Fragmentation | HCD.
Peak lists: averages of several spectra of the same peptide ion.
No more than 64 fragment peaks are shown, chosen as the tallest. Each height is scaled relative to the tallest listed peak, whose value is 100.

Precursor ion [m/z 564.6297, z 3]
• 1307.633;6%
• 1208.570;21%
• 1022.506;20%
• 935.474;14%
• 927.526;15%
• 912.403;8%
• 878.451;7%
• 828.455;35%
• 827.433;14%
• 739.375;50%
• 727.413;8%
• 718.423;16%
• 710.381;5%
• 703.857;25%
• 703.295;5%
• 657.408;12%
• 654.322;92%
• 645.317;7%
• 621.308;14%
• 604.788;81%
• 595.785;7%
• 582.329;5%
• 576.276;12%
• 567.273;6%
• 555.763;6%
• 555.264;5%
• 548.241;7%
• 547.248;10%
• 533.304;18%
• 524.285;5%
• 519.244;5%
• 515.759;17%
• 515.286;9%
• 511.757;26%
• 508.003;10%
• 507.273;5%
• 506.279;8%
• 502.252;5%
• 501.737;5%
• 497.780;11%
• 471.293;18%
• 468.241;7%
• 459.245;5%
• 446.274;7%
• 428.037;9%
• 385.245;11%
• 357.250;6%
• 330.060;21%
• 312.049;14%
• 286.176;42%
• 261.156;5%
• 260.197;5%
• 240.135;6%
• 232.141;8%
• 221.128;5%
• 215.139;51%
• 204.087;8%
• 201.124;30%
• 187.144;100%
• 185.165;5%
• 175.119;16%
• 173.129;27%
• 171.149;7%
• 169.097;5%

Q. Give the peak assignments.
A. 175.119 is y1; 187.144 is a2; 215.139 is b2; 232.141 is y2; 286.176 is b3; 357.250 is a4; 385.245 is b4; 446.274 is y4; 468.241 is y9++; 511.757 is y10++; 533.304 is y5; 567.273 is y11-H2O++; 576.276 is y11++; 595.785 is y12-H2O++; 604.788 is y12++; 645.317 is y13-H2O++; 654.322 is y13++; 703.857 is y14++; 718.423 is y7; 739.375 is y15++; 878.451 is y8; 935.474 is y9; 1022.506 is y10; 1208.570 is y12; 1307.633 is y13

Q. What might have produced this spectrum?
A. TLAVVGESGC(cam)GKSTLGR
Reliability: firm, 99%